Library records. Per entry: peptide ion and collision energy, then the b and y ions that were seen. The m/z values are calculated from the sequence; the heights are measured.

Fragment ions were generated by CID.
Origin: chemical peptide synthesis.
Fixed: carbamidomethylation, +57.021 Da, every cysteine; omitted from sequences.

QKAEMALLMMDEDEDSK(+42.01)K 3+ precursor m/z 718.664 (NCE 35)
229.124=2 <b4^2+>
260.142=2 <y4^2+>
294.644=2 <b5^2+>
317.218=12 <y2>
324.664=2 <y5^2+>
328.198=2 <b3>
330.163=2 <b6^2+>
382.177=2 <y6^2+>
386.705=11 <b7^2+>
404.250=29 <y3>
443.247=46 <b8^2+>
446.698=5 <y7^2+>
457.241=6 <b4>
504.212=11 <y8^2+>
508.767=38 <b9^2+>
519.277=46 <y4>
569.732=44 <y9^2+>
574.287=46 <b10^2+>
588.281=32 <b5>
631.801=71 <b11^2+>
635.252=69 <y10^2+>
648.320=30 <y5>
659.318=11 <b6>
691.794=38 <y11^2+>
696.322=79 <b12^2+>
748.336=17 <y12^2+>
753.836=20 <b13^2+>
763.347=60 <y6>
772.402=26 <b7>
783.855=9 <y13^2+>
818.357=38 <b14^2+>
849.375=7 <y14^2+>
875.870=39 <b15^2+>
885.486=42 <b8>
892.389=43 <y7>
913.896=5 <y15^2+>
919.386=19 <b16^2+>
949.415=9 <y16^2+>
1004.439=73 <b17^2+>
1007.416=100 <y8>
1013.463=4 <y17^2+>
1016.527=34 <b9>
1138.457=66 <y9>
1147.567=7 <b10>
1262.594=2 <b11>
1269.497=24 <y10>
1382.581=2 <y11>

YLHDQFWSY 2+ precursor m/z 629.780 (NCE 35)
182.081=6 <y1>
269.113=45 <y2>
329.153=2 <b5^2+>
402.687=1 <b6^2+>
414.214=4 <b3>
455.193=12 <y3>
491.706=1 <y7^2+>
495.727=6 <b7^2+>
529.241=5 <b4>
539.243=66 <b8^2+>
548.248=10 <y8^2+>
602.261=6 <y4>
657.299=9 <b5>
730.320=2 <y5>
804.367=27 <b6>
845.346=1 <y6>
982.405=3 <y7>
990.447=100 <b7>
1077.479=39 <b8>

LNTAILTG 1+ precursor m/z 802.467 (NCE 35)
329.182=4 <b3>
400.219=20 <b4>
403.255=4 <y4>
474.292=1 <y5>
513.303=80 <b5>
575.340=9 <y6>
626.387=100 <b6>
689.383=3 <y7>
727.435=87 <b7>

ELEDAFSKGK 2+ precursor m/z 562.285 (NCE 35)
243.134=14 <b2>
319.187=4 <y6^2+>
332.229=10 <y3>
372.177=4 <b3>
376.701=18 <y7^2+>
419.261=38 <y4>
441.222=25 <y8^2+>
487.203=11 <b4>
497.764=46 <y9^2+>
566.330=12 <y5>
637.367=100 <y6>
705.309=4 <b6>
752.394=58 <y7>
792.341=3 <b7>
881.436=70 <y8>
977.457=12 <b9>

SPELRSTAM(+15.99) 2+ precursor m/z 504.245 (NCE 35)
166.053=53 <y1>
185.092=15 <b2>
237.090=32 <y2>
314.135=21 <b3>
338.138=6 <y3>
386.203=2 <b7^2+>
412.203=25 <y7^2+>
421.722=17 <b8^2+>
425.170=26 <y4>
427.219=9 <b4>
460.729=96 <y8^2+>
581.271=36 <y5>
583.320=47 <b5>
670.352=11 <b6>
694.355=40 <y6>
771.400=43 <b7>
823.398=43 <y7>
842.437=100 <b8>

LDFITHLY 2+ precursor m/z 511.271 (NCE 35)
182.081=9 <y1>
229.118=39 <b2>
295.165=7 <y2>
364.192=1 <b6^2+>
376.187=27 <b3>
397.216=22 <y6^2+>
420.734=3 <b7^2+>
432.224=13 <y3>
489.271=20 <b4>
533.272=67 <y4>
590.318=4 <b5>
646.356=36 <y5>
727.377=8 <b6>
793.424=100 <y6>
840.461=20 <b7>
908.451=12 <y7>

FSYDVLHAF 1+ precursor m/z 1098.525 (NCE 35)
374.182=9 <y3>
487.266=4 <y4>
513.198=1 <b4>
586.335=3 <y5>
612.266=2 <b5>
701.362=2 <y6>
725.350=4 <b6>
862.409=47 <b7>
864.425=4 <y7>
933.446=100 <b8>
951.457=2 <y8>

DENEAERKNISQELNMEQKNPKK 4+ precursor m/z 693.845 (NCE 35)
245.077=7 <b2>
275.208=2 <y2>
359.120=2 <b3>
362.832=6 <b9^3+>
372.261=13 <y3>
372.866=2 <y9^3+>
486.303=12 <y4>
488.162=5 <b4>
501.774=3 <y8^2+>
515.238=1 <b13^3+>
543.744=11 <b9^2+>
552.932=2 <b14^3+>
559.199=5 <b5>
590.947=2 <b15^3+>
600.286=15 <b10^2+>
600.981=4 <y15^3+>
614.398=9 <y5>
615.337=15 <y10^2+>
634.627=5 <b16^3+>
643.802=3 <b11^2+>
679.858=6 <y11^2+>
707.831=4 <b12^2+>
738.727=16 <y18^3+>
742.457=10 <y6>
743.888=7 <y12^2+>
762.406=38 <y19^3+>
763.026=29 <b19^3+>
772.353=14 <b13^2+>
787.404=46 <y13^2+>
801.040=10 <b20^3+>
805.420=34 <y20^3+>
828.895=11 <b14^2+>
833.391=11 <b21^3+>
843.946=100 <y14^2+>
844.343=31 <b7>
871.500=15 <y7>
876.089=88 <b22^3+>
885.916=29 <b15^2+>
900.967=22 <y15^2+>
951.437=9 <b16^2+>
965.015=3 <y16^2+>
972.438=7 <b8>
1002.540=5 <y8>
1015.958=18 <b17^2+>
1079.987=9 <b18^2+>
1086.481=2 <b9>
1116.583=4 <y9>
1144.035=12 <b19^2+>
1199.565=1 <b10>
1201.056=6 <b20^2+>

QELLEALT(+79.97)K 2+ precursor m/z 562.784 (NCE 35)
258.108=15 <b2>
321.149=2 <y5^2+>
328.127=14 <y2>
371.193=20 <b3>
377.691=3 <y6^2+>
434.233=21 <y7^2+>
441.211=23 <y3>
484.277=12 <b4>
498.754=19 <y8^2+>
512.248=100 <y4>
613.319=5 <b5>
641.291=51 <y5>
684.356=5 <b6>
754.375=36 <y6>
797.440=4 <b7>
867.459=24 <y7>
978.454=6 <b8>
996.501=5 <y8>

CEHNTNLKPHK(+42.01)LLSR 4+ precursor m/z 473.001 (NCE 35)
175.119=7 <y1>
188.121=2 <y3^2+>
244.663=3 <y4^2+>
262.151=18 <y2>
271.095=4 <b4^2+>
290.081=13 <b2>
321.619=17 <b5^2+>
329.716=45 <y5^2+>
333.156=1 <b8^3+>
340.882=2 <y8^3+>
365.506=2 <b9^3+>
375.235=55 <y3>
378.640=11 <b6^2+>
398.245=14 <y6^2+>
411.193=3 <b10^3+>
416.591=10 <y10^3+>
427.139=10 <b3>
435.182=9 <b7^2+>
446.772=80 <y7^2+>
450.273=25 <y11^3+>
488.319=63 <y4>
499.230=12 <b8^2+>
505.589=17 <b12^3+>
510.819=30 <y8^2+>
533.974=100 <y13^3+>
541.182=9 <b4>
543.284=7 <b13^3+>
547.756=4 <b9^2+>
567.361=45 <y9^2+>
572.295=4 <b14^3+>
576.988=9 <y14^3+>
616.285=64 <b10^2+>
624.383=60 <y10^2+>
642.230=6 <b5>
658.425=19 <y5>
674.907=15 <y11^2+>
701.338=10 <b11^2+>
731.928=3 <y12^2+>
756.273=6 <b6>
757.880=5 <b12^2+>
795.484=3 <y6>
814.422=1 <b13^2+>
869.357=6 <b7>
892.536=10 <y7>

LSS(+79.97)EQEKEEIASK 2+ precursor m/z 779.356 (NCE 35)
234.145=6 <y2>
305.182=97 <y3>
368.122=6 <b3>
418.266=100 <y4>
497.164=8 <b4>
547.309=81 <y5>
595.799=31 <y10^2+>
676.351=37 <y6>
679.298=50 <y11^2+>
706.303=25 <b12^2+>
722.814=39 <y12^2+>
754.266=9 <b6>
804.446=90 <y7>
882.360=17 <b7>
933.489=14 <y8>
1011.403=6 <b8>
1061.547=38 <y9>
1140.446=28 <b9>
1253.530=10 <b10>
1324.567=25 <b11>

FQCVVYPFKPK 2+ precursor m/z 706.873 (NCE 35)
244.166=15 <y2>
276.134=30 <b2>
372.261=7 <y3>
436.165=27 <b3>
439.760=2 <y7^2+>
519.329=4 <y4>
535.233=14 <b4>
569.310=43 <y9^2+>
616.382=100 <y5>
633.821=13 <b10^2+>
634.302=22 <b5>
779.445=100 <y6>
797.365=27 <b6>
878.513=85 <y7>
894.418=3 <b7>
977.582=42 <y8>
1041.486=8 <b8>
1137.613=81 <y9>
1169.581=8 <b9>

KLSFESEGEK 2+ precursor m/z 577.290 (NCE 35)
242.186=8 <b2>
276.155=1 <y2>
329.218=2 <b3>
333.177=14 <y3>
462.219=2 <y4>
476.287=2 <b4>
549.251=14 <y5>
605.329=5 <b5>
678.294=9 <y6>
821.404=11 <b7>
825.362=17 <y7>
878.425=2 <b8>
912.395=100 <y8>
1007.468=16 <b9>
1025.479=65 <y9>